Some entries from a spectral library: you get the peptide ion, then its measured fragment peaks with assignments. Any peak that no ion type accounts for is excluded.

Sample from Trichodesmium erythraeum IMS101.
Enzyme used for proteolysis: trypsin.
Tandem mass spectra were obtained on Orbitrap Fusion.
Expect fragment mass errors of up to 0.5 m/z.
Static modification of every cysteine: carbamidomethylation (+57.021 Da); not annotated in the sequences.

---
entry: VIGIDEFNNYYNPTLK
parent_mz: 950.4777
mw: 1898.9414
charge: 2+
Mz: [136.1, 185.1, 213.1, 270.2, 440.3, 458.3, 459.3, 572.3, 573.2, 627.2, 628.2, 735.4, 736.5, 898.4, 1012.4, 1109.5, 1126.5, 1273.6, 1517.6, 1518.6]
i: [15, 76, 29, 78, 17, 100, 30, 43, 17, 57, 15, 38, 17, 18, 20, 15, 27, 24, 17, 13]
ann: ["imm(Y)", "a2+", "b2+", "b3+", "y4-H2O+", "y4+", "y4+ isotope", "y5+", "y5+ isotope", "b6+", "b6+ isotope", "y6+", "y6+ isotope", "y7+", "y8+", "y9-NH3+", "y9+", "y10+", "y12+", "y12+ isotope"]
Estimated confidence: firm, 99%

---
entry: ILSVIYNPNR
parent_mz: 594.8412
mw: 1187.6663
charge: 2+
Mz: [136.1, 175.2, 199.2, 227.2, 296.2, 314.2, 369.2, 385.2, 386.2, 387.2, 395.3, 413.2, 483.2, 500.2, 501.2, 663.3, 759.4, 776.4, 777.4, 875.4, 876.4, 962.4, 1075.5, 1076.5]
i: [6, 10, 50, 25, 23, 14, 17, 5, 17, 4, 6, 5, 9, 18, 8, 61, 5, 79, 28, 24, 7, 100, 12, 8]
ann: ["imm(Y)", "y1+", "a2+", "b2+", "b3-H2O+", "b3+", "y3-NH3+", "a4+", "y3+", "y3+ isotope", "b4-H2O+", "b4+", "y4-NH3+", "y4+", "y4+ isotope", "y5+", "y6-NH3+", "y6+", "y6+ isotope", "y7+", "y7+ isotope", "y8+", "y9+", "y9+ isotope"]
Estimated confidence: firm, 99%

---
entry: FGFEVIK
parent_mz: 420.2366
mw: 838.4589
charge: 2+
Mz: [129.1, 147.0, 177.1, 205.1, 242.1, 260.2, 324.2, 334.1, 359.2, 470.3, 488.3, 635.4, 692.4]
i: [35, 50, 45, 73, 7, 40, 9, 100, 18, 18, 8, 10, 40]
ann: ["y1-H2O+", "y1+", "a2+", "b2+", "y2-H2O+", "y2+", "a3+", "b3-H2O+", "y3+", "y4-H2O+", "y4+", "y5+", "y6+"]
Estimated confidence: firm, 99%